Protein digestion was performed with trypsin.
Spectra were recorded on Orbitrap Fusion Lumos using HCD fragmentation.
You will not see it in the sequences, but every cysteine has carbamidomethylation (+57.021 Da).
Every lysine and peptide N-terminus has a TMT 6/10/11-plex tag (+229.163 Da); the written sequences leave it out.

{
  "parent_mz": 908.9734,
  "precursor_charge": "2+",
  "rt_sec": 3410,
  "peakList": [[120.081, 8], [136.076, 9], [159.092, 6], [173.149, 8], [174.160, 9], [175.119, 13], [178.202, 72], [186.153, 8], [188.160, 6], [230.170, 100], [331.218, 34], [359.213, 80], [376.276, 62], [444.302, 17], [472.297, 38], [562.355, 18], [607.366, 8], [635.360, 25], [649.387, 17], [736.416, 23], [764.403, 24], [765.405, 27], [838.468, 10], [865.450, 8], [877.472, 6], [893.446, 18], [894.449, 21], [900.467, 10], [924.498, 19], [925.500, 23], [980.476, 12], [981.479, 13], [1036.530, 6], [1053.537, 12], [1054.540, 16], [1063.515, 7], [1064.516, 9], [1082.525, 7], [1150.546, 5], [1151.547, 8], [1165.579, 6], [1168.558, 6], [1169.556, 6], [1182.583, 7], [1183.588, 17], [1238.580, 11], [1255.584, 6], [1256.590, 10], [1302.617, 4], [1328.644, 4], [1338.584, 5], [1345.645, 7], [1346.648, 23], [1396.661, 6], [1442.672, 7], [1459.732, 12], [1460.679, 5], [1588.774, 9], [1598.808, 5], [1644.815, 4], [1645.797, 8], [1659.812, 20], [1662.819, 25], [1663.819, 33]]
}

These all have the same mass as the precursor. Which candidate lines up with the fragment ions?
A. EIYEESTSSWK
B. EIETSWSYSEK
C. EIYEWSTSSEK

Candidate A. Looking at matched b and y ions, we get 16 for A, 4 for B and 8 for C.

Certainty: high
Fragment matches: 136.076: immonium Y, 159.092: immonium W, 230.170: whole tag, 331.218: a1, 359.213: b1, 376.276: y1, 444.302: a2, 472.297: b2, 562.355: y2, 607.366: a3, 635.360: b3, 649.387: y3, 736.416: y4, 764.403: b4, 865.450: a5, 893.446: b5, 900.467: p-NH3 2+, 924.498: y6, 980.476: b6, 981.479: b6 iso1, 1053.537: y7, 1054.540: y7 iso1, 1063.515: b7-H2O, 1150.546: b8-H2O, 1168.558: b8, 1169.556: b8 iso1, 1182.583: y8, 1255.584: b9, 1345.645: y9